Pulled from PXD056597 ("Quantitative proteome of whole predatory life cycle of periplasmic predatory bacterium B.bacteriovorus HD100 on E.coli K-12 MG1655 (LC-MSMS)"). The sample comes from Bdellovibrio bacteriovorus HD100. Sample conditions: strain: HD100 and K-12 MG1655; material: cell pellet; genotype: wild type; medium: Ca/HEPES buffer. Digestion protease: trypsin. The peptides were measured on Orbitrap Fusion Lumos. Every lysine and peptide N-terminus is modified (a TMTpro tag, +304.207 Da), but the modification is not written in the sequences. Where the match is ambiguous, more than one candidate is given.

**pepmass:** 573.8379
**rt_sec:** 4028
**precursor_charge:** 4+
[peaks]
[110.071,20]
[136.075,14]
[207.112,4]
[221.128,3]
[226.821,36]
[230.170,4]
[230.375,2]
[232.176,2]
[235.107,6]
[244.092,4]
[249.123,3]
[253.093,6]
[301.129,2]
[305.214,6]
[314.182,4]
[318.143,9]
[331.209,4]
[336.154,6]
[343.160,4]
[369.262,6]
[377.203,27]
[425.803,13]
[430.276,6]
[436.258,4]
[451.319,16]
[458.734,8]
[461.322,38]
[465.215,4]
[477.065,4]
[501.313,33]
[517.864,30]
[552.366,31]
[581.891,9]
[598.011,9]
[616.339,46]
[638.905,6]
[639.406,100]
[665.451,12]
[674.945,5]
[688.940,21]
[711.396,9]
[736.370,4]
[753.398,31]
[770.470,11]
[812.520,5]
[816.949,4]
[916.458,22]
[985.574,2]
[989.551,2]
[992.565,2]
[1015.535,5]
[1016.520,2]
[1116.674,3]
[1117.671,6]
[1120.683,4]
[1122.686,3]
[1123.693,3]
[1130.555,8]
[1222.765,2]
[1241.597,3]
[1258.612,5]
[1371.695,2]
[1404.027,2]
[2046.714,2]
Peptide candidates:
1. KLAIQDVYHDAVGVR: 99%
Mods: only the fixed ones | Calculated monoisotopic mass: 2291.3247 Da | Error: -1.0 ppm | Matched intensity: 71% | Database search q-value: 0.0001 | Protein match: Motility protein B (motB, Q6URI0) | Protein positions: 113-127 | Organism: Bdellovibrio bacteriovorus
Marked peaks:
110.07,imm. H
136.08,imm. Y
244.09,internal QD
253.09,internal HD
301.13,internal YH
305.21,whole tag
314.18,y3-NH3
331.21,y3
343.16,internal QDV
369.26,b1^2
377.20,y7^2
425.80,b2^2
430.28,y4
458.73,y8^2
461.32,b3^2
501.31,y5
517.86,b4^2
581.89,b5^2
598.01,b10^3
616.34,y6
639.41,b6^2
688.94,b7^2
736.37,y7-NH3
753.40,y7
770.47,b8^2
916.46,y8
1015.54,y9
1130.56,y10
1241.60,y11-NH3
1258.61,y11
1371.70,y12